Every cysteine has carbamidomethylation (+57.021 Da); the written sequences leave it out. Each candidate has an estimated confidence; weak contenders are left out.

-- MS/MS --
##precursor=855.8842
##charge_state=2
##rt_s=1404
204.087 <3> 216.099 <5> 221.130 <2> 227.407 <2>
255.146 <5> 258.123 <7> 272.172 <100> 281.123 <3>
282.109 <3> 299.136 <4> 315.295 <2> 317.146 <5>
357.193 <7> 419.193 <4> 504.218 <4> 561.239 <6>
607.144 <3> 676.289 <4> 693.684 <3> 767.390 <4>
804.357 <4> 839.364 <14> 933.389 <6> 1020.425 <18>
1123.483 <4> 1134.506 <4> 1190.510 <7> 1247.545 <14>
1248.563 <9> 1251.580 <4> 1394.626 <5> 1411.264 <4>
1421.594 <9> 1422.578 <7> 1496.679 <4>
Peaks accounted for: {"272.172": "y(2)", "1020.425": "y(9)", "1247.545": "y(12)", "1421.594": "b(14)-H2O", "1422.578": "b(14)-NH3", "933.389": "y(8)", "561.239": "b(6)-NH3", "255.146": "y(2)-NH3", "1394.626": "y(13)", "216.099": "b(2)", "317.146": "b(3)", "804.357": "y(7)", "299.136": "b(3)-H2O", "504.218": "b(5)-NH3", "676.289": "y(6)"}
Peptide call: QSTFGGLSEQDSSDPR
Confidence in the match: almost certain, 99%
Monoisotopic mass: 1709.7493 Da | Bond coverage: 8 of 15 | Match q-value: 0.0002 | Taxon: Galleria mellonella | Observed mass: 1709.754 Da

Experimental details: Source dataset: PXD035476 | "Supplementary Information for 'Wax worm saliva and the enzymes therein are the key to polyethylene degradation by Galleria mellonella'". The sample was taken from Galleria mellonella. The sample: material: saliva; time: larva; medium: beeswax. Protease for the digest: trypsin. Mass spectrometer: Q Exactive HF.